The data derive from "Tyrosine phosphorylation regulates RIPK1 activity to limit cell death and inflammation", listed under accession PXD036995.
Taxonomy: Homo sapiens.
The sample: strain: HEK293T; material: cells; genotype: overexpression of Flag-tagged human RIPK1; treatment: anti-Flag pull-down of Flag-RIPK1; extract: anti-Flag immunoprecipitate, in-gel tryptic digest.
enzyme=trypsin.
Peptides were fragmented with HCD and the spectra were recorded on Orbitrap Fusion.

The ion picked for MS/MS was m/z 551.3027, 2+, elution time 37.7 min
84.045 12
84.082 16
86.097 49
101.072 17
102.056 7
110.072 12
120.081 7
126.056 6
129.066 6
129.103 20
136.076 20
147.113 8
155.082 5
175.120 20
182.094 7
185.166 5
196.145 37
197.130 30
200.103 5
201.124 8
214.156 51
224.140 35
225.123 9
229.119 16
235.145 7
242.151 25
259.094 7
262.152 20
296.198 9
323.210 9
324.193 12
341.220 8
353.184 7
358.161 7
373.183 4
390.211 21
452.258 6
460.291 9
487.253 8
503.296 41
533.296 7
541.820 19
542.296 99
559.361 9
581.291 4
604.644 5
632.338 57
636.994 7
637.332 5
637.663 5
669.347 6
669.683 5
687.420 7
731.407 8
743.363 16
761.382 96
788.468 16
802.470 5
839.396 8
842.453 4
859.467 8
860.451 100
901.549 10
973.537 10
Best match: QLVEELQSR
Reliability: near certain
Mods: none
Elemental formula: C46H80N14O17
Backbone bonds with an ion: 8 of 8
From protein: E3 ubiquitin-protein ligase MIB2 (MIB2, Q96AX9)
Organism: Homo sapiens
Neutral mass: 1100.591 Da
Labelled peaks:
y1: 175.120
y2: 262.152
y3: 390.211
y4: 503.296
y5: 632.338
y6: 761.382
y7: 860.451
y8: 973.537
b2: 242.151
b3: 341.220
y3-NH3: 373.183
b2-H2O: 224.140
b2-NH3: 225.123
b3-H2O: 323.210
b3-NH3: 324.193
b5-H2O: 581.291
a1: 101.072
a2: 214.156
p-H2O 2+: 542.296
internal-VE-CO: 201.124
internal-VE: 229.119
internal-EE: 259.094
internal-VEE: 358.161
imm. E-H2O: 84.045
imm. L/I: 86.097
imm. E: 102.056